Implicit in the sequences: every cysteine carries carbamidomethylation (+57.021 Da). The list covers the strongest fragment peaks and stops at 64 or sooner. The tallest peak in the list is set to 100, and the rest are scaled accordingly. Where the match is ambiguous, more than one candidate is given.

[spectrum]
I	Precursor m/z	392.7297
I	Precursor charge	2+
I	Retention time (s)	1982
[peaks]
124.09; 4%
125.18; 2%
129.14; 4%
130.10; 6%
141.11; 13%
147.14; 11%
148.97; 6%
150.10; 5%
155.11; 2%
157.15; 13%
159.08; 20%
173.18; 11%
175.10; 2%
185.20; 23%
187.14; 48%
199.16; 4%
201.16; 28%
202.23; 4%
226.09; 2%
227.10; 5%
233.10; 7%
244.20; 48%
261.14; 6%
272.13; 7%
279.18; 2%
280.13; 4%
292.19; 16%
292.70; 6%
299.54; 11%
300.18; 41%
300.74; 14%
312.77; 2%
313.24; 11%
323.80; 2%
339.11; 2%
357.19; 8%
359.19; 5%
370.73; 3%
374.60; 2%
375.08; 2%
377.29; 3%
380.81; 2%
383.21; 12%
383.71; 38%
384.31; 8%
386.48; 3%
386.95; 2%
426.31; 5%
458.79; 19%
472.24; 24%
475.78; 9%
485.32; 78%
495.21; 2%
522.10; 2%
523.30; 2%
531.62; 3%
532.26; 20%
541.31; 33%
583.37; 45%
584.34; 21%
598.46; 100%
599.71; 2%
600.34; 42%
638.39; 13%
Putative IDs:
- ALQIDPK - firm, 99%
Modifications: none
Elemental formula: C35H61N9O11
Precursor error: -5.4 ppm
Explained intensity: 40%
Bonds covered: 6 of 6
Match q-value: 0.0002
Protein match: Peptidylprolyl isomerase (AB1Y20_022753, A0AB34JIT5)
Location: 98-104
Measured neutral mass: 783.445 Da
Order taken from the database: none
Ion assignments: y1-H2O+ (129.14), y1-NH3+ (130.10), y1+ (147.14), a2+ (157.15), b2+ (185.20), y2+ (244.20), y5++ (300.74), b3+ (313.24), y6++ (357.19), y3+ (359.19), p-H2O++ (383.71), b4+ (426.31), y4+ (472.24), b5+ (541.31), y5-NH3+ (583.37), y5-NH3+ isotope (584.34), y5+ (600.34), b6+ (638.39)

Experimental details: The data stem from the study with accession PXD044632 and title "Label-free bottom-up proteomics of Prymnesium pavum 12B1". Taxon: Prymnesium parvum. Sample conditions: strain: 12B1; material: lyophilized cell pellet; extract: tryptic peptides (urea/SDS lysate). The peptides come from proteins digested with trypsin. Instrument = Orbitrap Fusion; fragmentation = CID. MS2 resolution: low (0.5 m/z tolerance).